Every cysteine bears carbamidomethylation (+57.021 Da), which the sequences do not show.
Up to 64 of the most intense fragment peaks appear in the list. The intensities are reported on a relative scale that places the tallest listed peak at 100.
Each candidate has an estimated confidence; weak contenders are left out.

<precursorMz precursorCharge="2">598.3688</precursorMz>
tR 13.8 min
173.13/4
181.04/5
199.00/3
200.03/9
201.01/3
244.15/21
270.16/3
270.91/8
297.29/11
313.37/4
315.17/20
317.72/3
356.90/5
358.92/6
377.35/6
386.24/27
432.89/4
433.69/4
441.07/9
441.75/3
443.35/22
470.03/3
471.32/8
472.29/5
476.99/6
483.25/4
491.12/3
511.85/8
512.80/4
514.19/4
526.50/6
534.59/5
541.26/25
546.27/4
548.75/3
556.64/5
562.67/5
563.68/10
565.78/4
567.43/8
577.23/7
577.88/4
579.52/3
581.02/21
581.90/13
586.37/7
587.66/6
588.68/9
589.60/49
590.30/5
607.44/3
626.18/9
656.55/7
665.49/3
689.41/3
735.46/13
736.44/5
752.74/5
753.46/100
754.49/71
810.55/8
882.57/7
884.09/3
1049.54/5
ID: TAAAKPAAKPAAK (0.99)
Chemical formula: C53H94N16O15; Theoretical neutral mass: 1194.7085 Da; Precursor error: +12.2 ppm; Share of listed intensity explained: 44%; Bonds covered: 7 of 12
Ion assignments: 386.24 = y4, 656.55 = y7, 753.46 = y8, 377.35 = y8²⁺, 173.13 = b2, 244.15 = b3, 315.17 = b4, 443.35 = b5, 810.55 = b9, 1049.54 = b12, 735.46 = y8-H2O, 297.29 = b4-H2O or b7-H2O²⁺, 589.60 = prec-H2O²⁺

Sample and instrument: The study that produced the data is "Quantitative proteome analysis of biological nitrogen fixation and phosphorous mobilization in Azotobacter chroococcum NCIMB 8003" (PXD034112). Experimental condition: organism: Azotobacter chroococcum; strain: NCIMB 8003; material: cells. Peptides were produced with trypsin as the protease. Peptides were fragmented with CID and the spectra were recorded on Orbitrap Fusion. Fragment masses are of low resolution, good to about 0.5 m/z.